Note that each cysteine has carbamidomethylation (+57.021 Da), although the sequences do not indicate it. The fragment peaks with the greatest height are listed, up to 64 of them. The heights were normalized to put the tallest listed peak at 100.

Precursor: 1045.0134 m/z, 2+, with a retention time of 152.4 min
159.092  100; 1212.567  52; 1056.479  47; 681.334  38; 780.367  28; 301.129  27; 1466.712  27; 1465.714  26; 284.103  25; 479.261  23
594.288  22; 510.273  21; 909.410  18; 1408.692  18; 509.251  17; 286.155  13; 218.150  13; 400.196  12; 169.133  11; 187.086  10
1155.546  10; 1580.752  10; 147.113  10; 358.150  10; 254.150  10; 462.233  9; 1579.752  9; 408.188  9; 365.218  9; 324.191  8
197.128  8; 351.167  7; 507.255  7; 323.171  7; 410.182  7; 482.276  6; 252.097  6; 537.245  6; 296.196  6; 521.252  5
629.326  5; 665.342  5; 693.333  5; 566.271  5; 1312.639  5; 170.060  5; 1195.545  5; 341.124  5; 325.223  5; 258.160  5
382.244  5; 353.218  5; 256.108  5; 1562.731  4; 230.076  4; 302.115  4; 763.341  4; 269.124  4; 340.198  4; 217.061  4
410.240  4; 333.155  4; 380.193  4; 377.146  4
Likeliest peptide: [-17.0265]-QIVWNGPVGVFEWDNFAK, 0.99
Elemental formula: C101H137N23O26
Monoisotopic mass: 2088.0105 Da
Error: +0.8 ppm
Matched intensity: 78%
Species: Dicentrarchus labrax
Precursor neutral mass: 2088.012 Da
Residues whose order the peaks leave open: Q1-V3, P7-V8
Ion assignments:
m/z 147.113: y1
m/z 218.150: y2
m/z 365.218: y3
m/z 479.261: y4
m/z 594.288: y5
m/z 780.367: y6
m/z 909.410: y7
m/z 1056.479: y8
m/z 1155.546: y9
m/z 1212.567: y10
m/z 1408.692: y12
m/z 1465.714: y13
m/z 1579.752: y14
m/z 324.191: b3
m/z 510.273: b4
m/z 681.334: b6
m/z 462.233: y4-NH3
m/z 763.341: y6-NH3
m/z 1195.545: y10-NH3
m/z 1562.731: y14-NH3
m/z 197.128: a2
m/z 296.196: a3
m/z 482.276: a4
m/z 230.076: DN internal
m/z 254.150: GPV internal
m/z 258.160: VW-CO internal
m/z 269.124: NGP internal
m/z 286.155: VW internal
m/z 301.129: WN internal
m/z 302.115: WD internal
m/z 333.155: NFA internal
m/z 353.218: PVGV internal
m/z 358.150: WNG internal
m/z 377.146: DNF internal
m/z 400.196: VWN internal
m/z 629.326: PVGVFE internal
m/z 159.092: immonium W
m/z 1466.712: y13 isotope
m/z 1580.752: y14 isotope

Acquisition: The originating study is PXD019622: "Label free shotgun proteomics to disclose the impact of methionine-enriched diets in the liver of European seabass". The sample was sourced from Dicentrarchus labrax. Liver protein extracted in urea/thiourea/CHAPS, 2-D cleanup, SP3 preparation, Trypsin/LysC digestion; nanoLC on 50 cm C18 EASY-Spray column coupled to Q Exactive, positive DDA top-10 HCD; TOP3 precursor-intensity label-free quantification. Sample conditions: material: liver; time: 85 days of feeding. Digest: trypsin. Measurements were performed with Q Exactive as the instrument.